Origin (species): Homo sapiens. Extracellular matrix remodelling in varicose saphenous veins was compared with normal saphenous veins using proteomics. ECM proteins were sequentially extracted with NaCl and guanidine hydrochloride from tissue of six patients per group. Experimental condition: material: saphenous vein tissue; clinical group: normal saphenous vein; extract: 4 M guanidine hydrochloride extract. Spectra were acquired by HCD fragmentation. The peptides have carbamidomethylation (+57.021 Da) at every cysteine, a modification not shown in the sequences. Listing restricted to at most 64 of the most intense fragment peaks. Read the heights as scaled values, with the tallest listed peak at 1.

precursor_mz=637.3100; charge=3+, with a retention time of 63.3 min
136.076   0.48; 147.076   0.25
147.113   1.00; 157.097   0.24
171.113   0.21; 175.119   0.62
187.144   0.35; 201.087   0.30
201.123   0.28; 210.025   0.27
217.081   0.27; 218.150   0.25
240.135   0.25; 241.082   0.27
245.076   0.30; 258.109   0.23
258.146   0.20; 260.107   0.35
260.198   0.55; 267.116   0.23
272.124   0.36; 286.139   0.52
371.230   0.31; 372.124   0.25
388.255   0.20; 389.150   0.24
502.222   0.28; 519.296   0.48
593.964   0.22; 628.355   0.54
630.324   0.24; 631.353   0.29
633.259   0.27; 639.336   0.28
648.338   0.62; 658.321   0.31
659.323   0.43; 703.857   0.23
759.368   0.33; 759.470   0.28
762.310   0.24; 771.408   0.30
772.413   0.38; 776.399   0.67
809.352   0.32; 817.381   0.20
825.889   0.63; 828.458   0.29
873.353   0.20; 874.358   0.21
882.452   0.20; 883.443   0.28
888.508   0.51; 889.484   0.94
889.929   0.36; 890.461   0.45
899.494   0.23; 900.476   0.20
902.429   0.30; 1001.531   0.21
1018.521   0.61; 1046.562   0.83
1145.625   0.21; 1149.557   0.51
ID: MKDEEKMELQEMQLK (tentative, 50%); MKDEEKMEIQEMQLK (tentative, 50%)
The I/L forms fit the peaks equally well.
Neutral mass: 1908.908 Da
Assigned peaks for the leading candidate: {"147.11": "y(1)", "260.20": "y(2)", "388.26": "y(3)", "519.30": "y(4)", "648.34": "y(5)", "776.40": "y(6)", "889.48": "y(7)", "1018.52": "y(8)", "1149.56": "y(9)", "639.34": "y(10)²⁺", "703.86": "y(11)²⁺", "825.89": "y(13)²⁺", "889.93": "y(14)²⁺", "633.26": "b(5)", "371.23": "y(3)-NH3", "630.32": "y(5)-H2O", "759.37": "y(6)-NH3", "817.38": "y(13)-NH3²⁺", "502.22": "b(8)-H2O²⁺", "389.15": "internal-QEM"}